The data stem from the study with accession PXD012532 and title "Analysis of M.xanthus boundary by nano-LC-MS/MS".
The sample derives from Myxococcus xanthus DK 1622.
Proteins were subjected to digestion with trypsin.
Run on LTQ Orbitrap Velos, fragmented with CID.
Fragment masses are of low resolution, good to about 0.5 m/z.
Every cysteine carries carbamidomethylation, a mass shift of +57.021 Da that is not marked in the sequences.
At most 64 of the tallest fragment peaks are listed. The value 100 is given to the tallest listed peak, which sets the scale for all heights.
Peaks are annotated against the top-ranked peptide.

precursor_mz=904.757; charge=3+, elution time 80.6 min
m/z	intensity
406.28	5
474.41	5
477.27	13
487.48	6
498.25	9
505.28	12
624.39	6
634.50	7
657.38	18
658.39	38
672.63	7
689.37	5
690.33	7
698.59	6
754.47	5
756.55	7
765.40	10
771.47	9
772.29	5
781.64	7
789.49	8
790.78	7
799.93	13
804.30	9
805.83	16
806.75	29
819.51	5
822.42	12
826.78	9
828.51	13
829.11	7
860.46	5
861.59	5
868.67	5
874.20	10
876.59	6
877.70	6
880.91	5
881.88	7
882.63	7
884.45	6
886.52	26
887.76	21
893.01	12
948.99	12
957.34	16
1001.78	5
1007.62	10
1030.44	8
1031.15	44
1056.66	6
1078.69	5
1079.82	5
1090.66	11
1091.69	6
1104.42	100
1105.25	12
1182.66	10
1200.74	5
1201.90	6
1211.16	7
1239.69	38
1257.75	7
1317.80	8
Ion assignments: 498.25 (y4); 765.40 (y7 +PAV); 822.42 (y8 +G); 1007.62 (y10 +GQ); 1078.69 (y11 +A); 756.55 (y15++); 799.93 (y16++ +S); 828.51 (y17++ +G); 893.01 (y18++ +E); 957.34 (y19++ +Q(deam)); 1031.15 (y20++ +F); 1104.42 (y21++ +F); 1182.66 (y23++ +GV); 1211.16 (y24++ +G); 1239.69 (y25++ +G); 826.78 (y25+++); 406.28 (b5); 505.28 (b6 +V); 658.39 (b13++); 881.88 (b18++); 804.30 (y8-H2O); 477.27 (a6); 771.47 (a8)
Top hit: AYGGGVFFQ(deam)EGSNYGVAGQGPAVHDAR (confidence 85%) or AYGGGVFFQEGSN(deam)YGVAGQGPAVHDAR (confidence 5%) or AYGGGVFFQEGSNYGVAGQGPAVHDAR as its M+1 isotope (confidence 5%)
Molecular formula: C120H170N34O39; Source protein: TonB-dependent transporter Oar (oar, P38370); Position in protein: 559-585; Organism: Myxococcus xanthus; Stretches of unproven order: A1-Y2, Y14-V16, P21-V23, H24-R27